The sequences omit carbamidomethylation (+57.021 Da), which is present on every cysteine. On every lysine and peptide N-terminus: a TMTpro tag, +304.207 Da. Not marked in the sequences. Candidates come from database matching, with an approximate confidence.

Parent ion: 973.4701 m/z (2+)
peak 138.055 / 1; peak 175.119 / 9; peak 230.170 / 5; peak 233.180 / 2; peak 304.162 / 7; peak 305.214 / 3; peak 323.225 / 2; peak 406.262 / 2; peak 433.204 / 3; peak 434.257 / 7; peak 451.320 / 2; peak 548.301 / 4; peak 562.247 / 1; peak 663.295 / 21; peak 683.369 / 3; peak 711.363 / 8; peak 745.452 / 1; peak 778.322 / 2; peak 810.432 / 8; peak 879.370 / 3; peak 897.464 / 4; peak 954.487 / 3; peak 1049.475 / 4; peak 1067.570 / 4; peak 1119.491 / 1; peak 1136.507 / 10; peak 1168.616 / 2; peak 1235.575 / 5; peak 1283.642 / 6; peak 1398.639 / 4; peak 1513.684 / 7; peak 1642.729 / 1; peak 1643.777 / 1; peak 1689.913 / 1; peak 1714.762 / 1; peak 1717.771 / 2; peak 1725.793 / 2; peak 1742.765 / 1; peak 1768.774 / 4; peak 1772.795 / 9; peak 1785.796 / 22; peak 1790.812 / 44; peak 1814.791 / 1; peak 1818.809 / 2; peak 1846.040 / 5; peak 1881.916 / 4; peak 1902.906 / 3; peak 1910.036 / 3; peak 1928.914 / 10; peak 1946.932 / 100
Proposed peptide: ENYVSGITDTEEER
Confidence: 0.99
Chemical formula: C75[13C]7H129N19[15N]2O33; Monoisotopic mass: 1944.9237 Da; Share of listed intensity explained: 34%; Cleavages seen: 13 of 13; Source protein: Myomesin-1-like (LOC103061972, A0A9F2QWU4); Residues: 172-185; Species: Python bivittatus; Precursor neutral mass: 1944.926 Da; Order taken from the database: none
Fragment matches: {"y1": 175.119, "y2": 304.162, "cleaved tag": 305.214, "a1": 406.262, "y3": 433.204, "b1": 434.257, "b2": 548.301, "y4": 562.247, "y5": 663.295, "a3": 683.369, "b3": 711.363, "y6": 778.322, "b4": 810.432, "y7": 879.370, "b5": 897.464, "b6": 954.487, "y9": 1049.475, "b7": 1067.570, "y10": 1136.507, "b8": 1168.616, "y11": 1235.575, "b9": 1283.642, "y12": 1398.639}

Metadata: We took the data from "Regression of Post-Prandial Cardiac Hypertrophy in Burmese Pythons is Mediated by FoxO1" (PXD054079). Sample from Python bivittatus. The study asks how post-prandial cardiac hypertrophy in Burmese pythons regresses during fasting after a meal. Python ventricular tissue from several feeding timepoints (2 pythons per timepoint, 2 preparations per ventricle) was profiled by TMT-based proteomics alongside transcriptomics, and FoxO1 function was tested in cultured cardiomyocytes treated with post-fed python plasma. Sample details: material: heart ventricle tissue; mixed: pooled feeding timepoints (TMT multiplex). Digestion: trypsin. The instrument in this experiment was Q Exactive HF-X. The peak lists were processed by MaxQuant, which moves fragments of known charge to their 1+ m/z.